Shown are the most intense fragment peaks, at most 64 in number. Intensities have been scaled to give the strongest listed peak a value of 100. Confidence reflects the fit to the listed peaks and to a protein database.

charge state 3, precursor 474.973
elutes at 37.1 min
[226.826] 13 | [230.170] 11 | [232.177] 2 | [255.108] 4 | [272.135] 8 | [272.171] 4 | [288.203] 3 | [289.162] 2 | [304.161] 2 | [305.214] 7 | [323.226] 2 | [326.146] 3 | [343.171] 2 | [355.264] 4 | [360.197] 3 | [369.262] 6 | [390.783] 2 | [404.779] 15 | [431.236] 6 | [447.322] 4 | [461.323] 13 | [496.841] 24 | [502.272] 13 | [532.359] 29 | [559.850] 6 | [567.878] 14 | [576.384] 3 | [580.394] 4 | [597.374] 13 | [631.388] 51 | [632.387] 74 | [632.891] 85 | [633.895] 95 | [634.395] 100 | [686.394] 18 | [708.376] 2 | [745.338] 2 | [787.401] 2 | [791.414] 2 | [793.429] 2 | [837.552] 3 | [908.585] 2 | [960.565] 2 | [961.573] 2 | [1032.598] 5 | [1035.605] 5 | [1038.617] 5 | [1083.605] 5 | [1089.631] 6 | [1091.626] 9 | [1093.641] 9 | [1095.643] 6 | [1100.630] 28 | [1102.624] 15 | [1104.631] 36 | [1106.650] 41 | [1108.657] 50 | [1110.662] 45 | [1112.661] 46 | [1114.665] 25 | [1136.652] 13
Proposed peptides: {"[TMTpro]-K[TMTpro]AIAAANR": "99%"}
Chemical formula: C50[13C]14H113N15[15N]4O16 | Monoisotopic mass: 1421.8964 Da | Bond coverage: 6 of 7 | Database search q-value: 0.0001 | Protein: Aminopeptidase N (pepN, Q6MK88) | Location: 648-655 | Neutral mass: 1421.897 Da
Annotated peaks: y2 = 289.162 | y3 = 360.197 | y4 = 431.236 | y5 = 502.272 | y7 = 686.394 | b1²⁺ = 369.262 | b2²⁺ = 404.779 | b3²⁺ = 461.323 | b4²⁺ = 496.841 | b5²⁺ = 532.359 | b6²⁺ = 567.878 | y2-NH3 = 272.135 | y3-NH3 = 343.171 | whole tag = 305.214

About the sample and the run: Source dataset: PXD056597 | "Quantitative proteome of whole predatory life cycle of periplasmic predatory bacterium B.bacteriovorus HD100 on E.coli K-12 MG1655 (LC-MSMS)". Origin (species): Bdellovibrio bacteriovorus HD100. Experimental condition: strain: HD100 and K-12 MG1655; material: cell pellet; genotype: wild type; medium: Ca/HEPES buffer. Proteolytic enzyme: trypsin. For these measurements the instrument was Orbitrap Fusion Lumos.